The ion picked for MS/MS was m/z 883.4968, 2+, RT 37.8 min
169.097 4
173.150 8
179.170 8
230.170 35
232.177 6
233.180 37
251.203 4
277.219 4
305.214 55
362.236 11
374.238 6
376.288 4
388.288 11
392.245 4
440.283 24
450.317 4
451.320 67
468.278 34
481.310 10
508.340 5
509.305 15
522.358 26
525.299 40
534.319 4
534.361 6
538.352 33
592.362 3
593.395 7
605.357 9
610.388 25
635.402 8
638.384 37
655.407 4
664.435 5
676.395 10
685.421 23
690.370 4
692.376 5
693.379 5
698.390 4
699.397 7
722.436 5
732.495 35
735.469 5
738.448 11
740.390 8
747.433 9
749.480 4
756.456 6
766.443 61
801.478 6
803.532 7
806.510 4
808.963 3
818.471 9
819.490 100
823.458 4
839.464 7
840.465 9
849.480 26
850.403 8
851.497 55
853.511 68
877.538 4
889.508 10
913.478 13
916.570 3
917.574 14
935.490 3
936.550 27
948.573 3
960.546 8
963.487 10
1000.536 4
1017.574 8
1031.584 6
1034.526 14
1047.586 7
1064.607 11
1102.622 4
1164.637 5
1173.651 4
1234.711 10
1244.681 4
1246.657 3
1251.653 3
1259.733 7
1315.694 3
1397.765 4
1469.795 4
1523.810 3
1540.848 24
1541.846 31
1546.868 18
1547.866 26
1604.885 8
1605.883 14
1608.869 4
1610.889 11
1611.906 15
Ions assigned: 451.320 (y1 +K[+304.2071]), 538.352 (y2 +S), 685.421 (y3 +F), 756.456 (y4 +A), 853.511 (y5 +P), 468.278 (b1 +[+304.2071]-Y), 525.299 (b2 +G), 638.384 (b3 +I), 766.443 (b4 +Q), 913.478 (b5 +M[+15.9949]), 738.448 (y4-H2O), 936.550 (y6-CH4SO), 1064.607 (y7-CH4SO), 1234.711 (y9-CH4SO), 849.480 (b5-CH4SO), 1017.574 (b7-CH4SO), 1164.637 (b8-CH4SO), 440.283 (a1), 610.388 (a3), 851.497 (precursor-CH4SO²⁺), 305.214 (cleaved tag)
Assignment: [+304.2071]-YGIQM[+15.9949]PAFSK[+304.2071]
Probability correct: 99%
Also possible: none
Share of listed intensity explained: 45%; Bond coverage: 9 of 9; Protein: Ras GTPase-activating-like protein IQGAP1 (IQGAP1, P46940); Order not fixed by the main ion series: none

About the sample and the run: The sample comes from Homo sapiens. Sample conditions: material: cells; health: childhood B cell precursor acute lymphoblastic leukemia; extract: soluble protein after heat treatment; fraction: 56. Cleaved with trypsin. Run on Q Exactive HF, fragmented with HCD.